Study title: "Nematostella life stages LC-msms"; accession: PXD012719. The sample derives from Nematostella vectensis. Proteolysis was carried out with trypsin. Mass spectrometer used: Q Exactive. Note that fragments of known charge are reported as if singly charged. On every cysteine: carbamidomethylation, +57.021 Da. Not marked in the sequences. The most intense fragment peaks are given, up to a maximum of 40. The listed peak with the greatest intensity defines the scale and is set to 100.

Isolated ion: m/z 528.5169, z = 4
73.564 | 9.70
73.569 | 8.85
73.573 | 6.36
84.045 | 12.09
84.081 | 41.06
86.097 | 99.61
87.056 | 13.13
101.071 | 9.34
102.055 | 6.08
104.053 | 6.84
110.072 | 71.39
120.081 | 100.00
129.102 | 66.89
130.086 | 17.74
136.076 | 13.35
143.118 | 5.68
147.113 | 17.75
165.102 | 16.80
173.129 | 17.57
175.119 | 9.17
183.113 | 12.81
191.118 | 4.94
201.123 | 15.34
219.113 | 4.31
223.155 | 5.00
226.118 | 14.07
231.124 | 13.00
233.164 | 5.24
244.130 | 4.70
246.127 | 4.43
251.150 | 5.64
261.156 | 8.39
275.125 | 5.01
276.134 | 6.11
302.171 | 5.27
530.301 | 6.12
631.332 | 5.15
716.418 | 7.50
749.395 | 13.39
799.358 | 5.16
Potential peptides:
  LDKHHIFAVNHFEDFNK, strong, 90%
Molecular formula: C98H139N27O26 | Error: +0.0 ppm | Intensity explained: 73% | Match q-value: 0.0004 | Source protein: RRM domain-containing protein (NEMVEDRAFT_v1g113484, A7SCN6) | Measured neutral mass: 2110.038 Da | Stretches of unproven order: L1-H5, I6-H11, F12-F15
Peak identities: 120.081 -> imm F, 86.097 -> imm L/I, 110.072 -> imm H, 129.102 -> y1-H2O, 84.081 -> imm K-NH3, 147.113 -> y1, 130.086 -> y1-NH3, 201.123 -> a2, 87.056 -> imm N, 84.045 -> imm E-H2O, 261.156 -> y2, 102.055 -> imm E, 251.150 -> int HI, 799.358 -> y6, 631.332 -> b5, 275.125 -> int HH, 223.155 -> int HI-CO, 191.118 -> int FA-CO, 244.130 -> y2-NH3, 219.113 -> int FA